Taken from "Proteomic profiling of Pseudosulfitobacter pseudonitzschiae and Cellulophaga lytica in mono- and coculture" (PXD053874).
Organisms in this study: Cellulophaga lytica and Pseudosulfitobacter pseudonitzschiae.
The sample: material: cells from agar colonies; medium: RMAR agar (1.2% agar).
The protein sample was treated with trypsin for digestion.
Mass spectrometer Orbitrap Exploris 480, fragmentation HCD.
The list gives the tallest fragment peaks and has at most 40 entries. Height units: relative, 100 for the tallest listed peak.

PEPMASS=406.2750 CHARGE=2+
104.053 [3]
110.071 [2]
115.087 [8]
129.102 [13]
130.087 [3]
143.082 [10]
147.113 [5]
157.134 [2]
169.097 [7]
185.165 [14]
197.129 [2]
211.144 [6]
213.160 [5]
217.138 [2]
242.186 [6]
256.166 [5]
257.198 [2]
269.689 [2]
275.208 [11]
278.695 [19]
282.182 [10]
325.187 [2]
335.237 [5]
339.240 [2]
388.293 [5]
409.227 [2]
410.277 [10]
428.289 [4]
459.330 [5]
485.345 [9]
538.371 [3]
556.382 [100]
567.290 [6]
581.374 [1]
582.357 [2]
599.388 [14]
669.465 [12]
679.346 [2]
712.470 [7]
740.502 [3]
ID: AAIPALKK
Est. probability: 0.99
Modified residues: none; Monoisotopic mass: 810.5327 Da; Matched intensity: 74%; Protein match: 3-oxoacyl-(Acyl-carrier-protein) reductase (Celly_0716, F0RBT3); Organism: Cellulophaga lytica; Neutral mass: 810.535 Da
Fragment assignments:
* 115.087 = a2
* 129.102 = y1-H2O
* 130.087 = y1-NH3
* 143.082 = b2
* 147.113 = y1
* 169.097 = internal PA
* 211.144 = internal IP
* 242.186 = internal LK
* 256.166 = b3
* 257.198 = y2-H2O
* 275.208 = y2
* 278.695 = y5++
* 282.182 = internal AIP
* 335.237 = y6++
* 388.293 = y3
* 410.277 = internal PALK
* 459.330 = y4
* 556.382 = y5
* 669.465 = y6
* 740.502 = y7